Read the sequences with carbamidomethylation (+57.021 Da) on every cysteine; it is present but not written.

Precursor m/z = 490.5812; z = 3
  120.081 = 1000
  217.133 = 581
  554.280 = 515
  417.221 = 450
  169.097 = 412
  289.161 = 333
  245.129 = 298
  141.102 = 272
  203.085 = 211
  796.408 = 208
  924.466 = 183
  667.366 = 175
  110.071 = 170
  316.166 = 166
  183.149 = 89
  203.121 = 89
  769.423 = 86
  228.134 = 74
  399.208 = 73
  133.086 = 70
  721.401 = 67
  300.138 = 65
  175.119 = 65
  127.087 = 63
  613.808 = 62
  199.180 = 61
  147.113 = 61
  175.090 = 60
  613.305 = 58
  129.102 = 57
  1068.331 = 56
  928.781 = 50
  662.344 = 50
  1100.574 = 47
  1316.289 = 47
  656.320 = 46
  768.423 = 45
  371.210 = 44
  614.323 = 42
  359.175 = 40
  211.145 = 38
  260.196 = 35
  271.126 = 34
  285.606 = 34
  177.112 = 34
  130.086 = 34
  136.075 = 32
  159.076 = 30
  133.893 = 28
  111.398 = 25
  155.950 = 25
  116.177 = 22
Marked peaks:
| m/z | ion |
|---|---|
| 110.071 | H immonium |
| 120.081 | F immonium |
| 141.102 | internal-PA-CO |
| 169.097 | internal-PA |
| 175.090 | internal-AM-CO |
| 175.119 | y1 |
| 203.085 | internal-AM |
| 217.133 | a2 |
| 228.134 | internal-VQ |
| 245.129 | b2 |
| 289.161 | y3 |
| 300.138 | internal-PAM |
| 316.166 | b3 |
| 359.175 | internal-MVQ |
| 399.208 | y4-H2O |
| 417.221 | y4 |
| 554.280 | y5 |
| 613.305 | y11²⁺ |
| 613.808 | y11²⁺ 13C |
| 656.320 | b6-H2O |
| 667.366 | y6 |
| 796.408 | y7 |
| 924.466 | y8 |
Interpretation: FPAMVQELHQGGR, probability 99%
Modifications: none
Cleavages seen: 9 of 12
From protein: Lysosomal alpha-glucosidase (GAA, P10253)
Organism: Homo sapiens
Observed mass: 1468.722 Da

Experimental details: In terms of species, the sample is from Homo sapiens. Method used for fragmentation: HCD.